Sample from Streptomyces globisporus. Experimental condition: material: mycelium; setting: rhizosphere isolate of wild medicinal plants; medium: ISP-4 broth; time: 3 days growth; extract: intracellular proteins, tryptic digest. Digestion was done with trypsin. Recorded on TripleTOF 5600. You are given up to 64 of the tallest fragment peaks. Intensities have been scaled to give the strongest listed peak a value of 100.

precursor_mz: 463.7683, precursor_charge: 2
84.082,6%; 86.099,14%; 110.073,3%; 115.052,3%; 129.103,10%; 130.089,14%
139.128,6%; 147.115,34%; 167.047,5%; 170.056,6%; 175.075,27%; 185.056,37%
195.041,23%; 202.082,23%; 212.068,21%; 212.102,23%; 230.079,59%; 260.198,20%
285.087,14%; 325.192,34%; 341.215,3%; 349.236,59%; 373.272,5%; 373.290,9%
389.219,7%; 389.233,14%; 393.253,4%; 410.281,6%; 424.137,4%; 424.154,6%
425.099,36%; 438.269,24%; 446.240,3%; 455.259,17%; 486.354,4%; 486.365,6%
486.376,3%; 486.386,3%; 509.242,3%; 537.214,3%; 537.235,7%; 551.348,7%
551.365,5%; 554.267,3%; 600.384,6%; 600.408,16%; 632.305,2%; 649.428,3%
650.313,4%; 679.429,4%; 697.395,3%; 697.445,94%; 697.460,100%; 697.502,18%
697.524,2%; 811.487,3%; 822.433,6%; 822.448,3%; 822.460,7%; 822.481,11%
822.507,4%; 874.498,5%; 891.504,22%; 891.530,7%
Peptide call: DNPNLIIK, probability 0.99
Mods: none | Formula: C41H71N11O13 | Error: -1.3 ppm | Intensity explained: 48% | Bonds covered: 6 of 7 | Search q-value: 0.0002 | Protein match: Large ribosomal subunit protein uL10 (rplJ, A0A927BLP1) | Residues: 99-106 | Organism: Streptomyces globisporus | Neutral mass: 925.522 Da | Order not shown by the fragments: D1-N2
Identified fragments:
  147.115 y1
  260.198 y2
  373.290 y3
  486.365 y4
  600.408 y5
  697.460 y6
  349.236 y6²⁺
  230.079 b2
  554.267 b5
  129.103 y1-H2O
  130.089 y1-NH3
  212.068 b2-H2O
  424.154 b4-NH3
  537.235 b5-NH3
  650.313 b6-NH3
  202.082 a2
  455.259 precursor-NH3²⁺
  212.102 internal NP
  84.082 imm(K-NH3)
  86.099 imm(L/I)